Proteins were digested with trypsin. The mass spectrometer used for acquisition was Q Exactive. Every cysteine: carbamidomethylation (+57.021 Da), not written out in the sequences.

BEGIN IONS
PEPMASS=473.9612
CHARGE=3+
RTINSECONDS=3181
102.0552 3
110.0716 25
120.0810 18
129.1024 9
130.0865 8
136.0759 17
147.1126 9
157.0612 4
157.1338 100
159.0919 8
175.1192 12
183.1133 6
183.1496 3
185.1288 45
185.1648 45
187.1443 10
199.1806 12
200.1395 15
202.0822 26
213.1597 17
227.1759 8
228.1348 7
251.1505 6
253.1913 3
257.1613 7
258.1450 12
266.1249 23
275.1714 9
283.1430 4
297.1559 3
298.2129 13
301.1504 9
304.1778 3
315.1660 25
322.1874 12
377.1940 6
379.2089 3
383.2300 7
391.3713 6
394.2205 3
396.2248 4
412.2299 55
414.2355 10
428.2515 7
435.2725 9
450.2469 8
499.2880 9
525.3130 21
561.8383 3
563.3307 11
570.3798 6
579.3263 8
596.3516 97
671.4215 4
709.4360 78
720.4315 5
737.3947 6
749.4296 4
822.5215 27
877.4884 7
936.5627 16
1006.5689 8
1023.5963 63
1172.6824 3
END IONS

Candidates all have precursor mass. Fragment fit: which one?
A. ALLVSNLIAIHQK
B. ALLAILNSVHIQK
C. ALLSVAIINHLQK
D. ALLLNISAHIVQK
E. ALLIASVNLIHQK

Candidate A: ALLVSNLIAIHQK. Tally of matched b and y ions: 12 for A, 6 for B, 7 for C, 5 for D and 7 for E.

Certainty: confident
Interpreted peaks: [(157.1338, "a2"), (596.3516, "y5"), (709.4360, "y6"), (1023.5963, "y9"), (412.2299, "y3"), (185.1288, "b2"), (185.1648, "int LV-CO"), (822.5215, "y7"), (202.0822, "int SN"), (315.1660, "int SNL"), (110.0716, "imm H"), (266.1249, "int HQ"), (525.3130, "y4"), (213.1597, "int LV"), (936.5627, "y8"), (200.1395, "int NL-CO"), (298.2129, "b3"), (199.1806, "int LL-CO"), (258.1450, "y2-NH3"), (322.1874, "int AIH"), (414.2355, "int LVSN"), (301.1504, "int VSN"), (275.1714, "y2"), (129.1024, "y1-H2O"), (435.2725, "int IAIH"), (147.1126, "y1"), (130.0865, "y1-NH3"), (1006.5689, "y9-NH3"), (450.2469, "int AIHQ"), (227.1759, "int LL"), (579.3263, "y5-NH3"), (428.2515, "int SNLI"), (228.1348, "int NL"), (257.1613, "y2-H2O"), (251.1505, "int IH"), (379.2089, "int IHQ"), (394.2205, "y3-H2O"), (561.8383, "y10++"), (297.1559, "int SNL-H2O")]